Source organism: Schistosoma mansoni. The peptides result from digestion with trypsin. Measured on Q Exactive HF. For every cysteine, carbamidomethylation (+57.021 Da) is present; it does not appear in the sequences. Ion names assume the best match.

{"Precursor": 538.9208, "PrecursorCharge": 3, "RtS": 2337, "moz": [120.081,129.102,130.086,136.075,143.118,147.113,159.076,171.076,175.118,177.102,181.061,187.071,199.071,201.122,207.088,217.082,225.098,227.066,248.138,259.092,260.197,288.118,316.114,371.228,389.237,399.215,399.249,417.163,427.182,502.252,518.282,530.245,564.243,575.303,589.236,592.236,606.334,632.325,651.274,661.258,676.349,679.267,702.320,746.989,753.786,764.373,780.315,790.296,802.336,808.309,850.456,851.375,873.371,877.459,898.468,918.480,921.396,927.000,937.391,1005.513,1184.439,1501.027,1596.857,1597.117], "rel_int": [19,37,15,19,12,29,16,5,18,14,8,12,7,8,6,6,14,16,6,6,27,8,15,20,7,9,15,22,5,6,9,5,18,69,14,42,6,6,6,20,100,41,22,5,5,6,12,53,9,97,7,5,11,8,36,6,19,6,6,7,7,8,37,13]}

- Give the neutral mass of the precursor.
  First m/z − 1.00728, then × 3: 1613.741 Da.

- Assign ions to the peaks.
  129.102: y(1)-H2O, 130.086: y(1)-NH3, 147.113: y(1), 159.076: TG internal, 187.071: GE internal, 207.088: HS-H2O internal, 217.082: a(2), 225.098: HS internal, 227.066: b(2)-H2O, 259.092: EE internal, 260.197: y(2), 288.118: TGE internal, 316.114: GEE internal, 371.228: y(3)-H2O, 389.237: y(3), 417.163: TGEE internal, 518.282: y(4), 575.303: y(5), 592.236: b(5)-H2O, 676.349: y(6), 679.267: b(6)-H2O, 808.309: b(7)-H2O, 918.480: y(8), 921.396: b(8)-H2O, 1005.513: y(9)

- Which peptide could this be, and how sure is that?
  {"EDDIHSEITGEEIK": "99%"}